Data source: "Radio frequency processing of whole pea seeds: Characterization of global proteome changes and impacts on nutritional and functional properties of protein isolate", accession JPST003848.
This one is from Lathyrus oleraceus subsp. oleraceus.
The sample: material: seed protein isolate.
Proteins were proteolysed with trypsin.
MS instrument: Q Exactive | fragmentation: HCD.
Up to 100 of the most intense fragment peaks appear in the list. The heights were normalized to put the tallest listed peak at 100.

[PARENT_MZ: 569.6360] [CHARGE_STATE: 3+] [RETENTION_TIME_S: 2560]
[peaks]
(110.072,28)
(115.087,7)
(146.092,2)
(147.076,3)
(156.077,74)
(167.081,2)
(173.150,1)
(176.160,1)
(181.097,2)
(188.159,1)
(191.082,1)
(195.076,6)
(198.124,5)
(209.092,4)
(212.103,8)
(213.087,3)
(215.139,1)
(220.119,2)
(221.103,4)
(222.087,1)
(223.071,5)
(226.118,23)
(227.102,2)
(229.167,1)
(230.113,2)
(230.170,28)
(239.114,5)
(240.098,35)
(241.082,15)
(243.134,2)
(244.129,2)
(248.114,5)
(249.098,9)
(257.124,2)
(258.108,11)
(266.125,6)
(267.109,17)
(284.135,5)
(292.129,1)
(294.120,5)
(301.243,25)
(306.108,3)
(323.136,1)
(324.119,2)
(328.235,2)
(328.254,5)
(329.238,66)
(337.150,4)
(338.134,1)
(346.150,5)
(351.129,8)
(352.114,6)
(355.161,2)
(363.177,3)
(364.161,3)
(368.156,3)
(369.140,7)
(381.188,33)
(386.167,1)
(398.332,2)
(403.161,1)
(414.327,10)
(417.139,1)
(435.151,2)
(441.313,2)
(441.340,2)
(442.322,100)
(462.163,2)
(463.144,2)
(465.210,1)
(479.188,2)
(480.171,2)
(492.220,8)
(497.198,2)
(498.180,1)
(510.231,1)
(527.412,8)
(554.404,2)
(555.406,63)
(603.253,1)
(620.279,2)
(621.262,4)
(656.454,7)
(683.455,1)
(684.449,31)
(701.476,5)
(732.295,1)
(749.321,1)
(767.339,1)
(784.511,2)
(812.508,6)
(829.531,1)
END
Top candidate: (tmt)-VLLEQQEQEPQH
Reliability: 0.99
Mods: a TMT 6/10/11-plex tag on the N-terminus; Molecular formula: C71[13C]4H120N19[15N]O25; Bonds covered: 9 of 11; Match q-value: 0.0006; Neutral mass: 1705.886 Da; Specificity: one end was not made by the enzyme; Stretches of unproven order: Q6-Q8
Assignments: immonium H at 110.072, y1 at 156.077, int. PQ-CO at 198.124, int. EP-H2O at 209.092, int. LE-CO at 215.139, int. PQ at 226.118, int. EP at 227.102, int. EQ-CO at 230.113, tag ion at 230.170, int. EQ-H2O at 240.098, int. LE at 243.134, int. QQ at 257.124, int. EQ at 258.108, y2-H2O at 266.125, y2-NH3 at 267.109, y2 at 284.135, a1 at 301.243, b1 at 329.238, int. QEP-H2O at 337.150, int. QEP at 355.161, y3-H2O at 363.177, y3-NH3 at 364.161, int. EQQ-H2O at 368.156, y3 at 381.188, int. EQQ at 386.167, a2 at 414.327, b2 at 442.322, y4-H2O at 492.220, y4 at 510.231, a3 at 527.412, b3 at 555.406, y5-H2O at 620.279, y5-NH3 at 621.262, a4 at 656.454, b4 at 684.449, y6-H2O at 749.321, a5 at 784.511, b5 at 812.508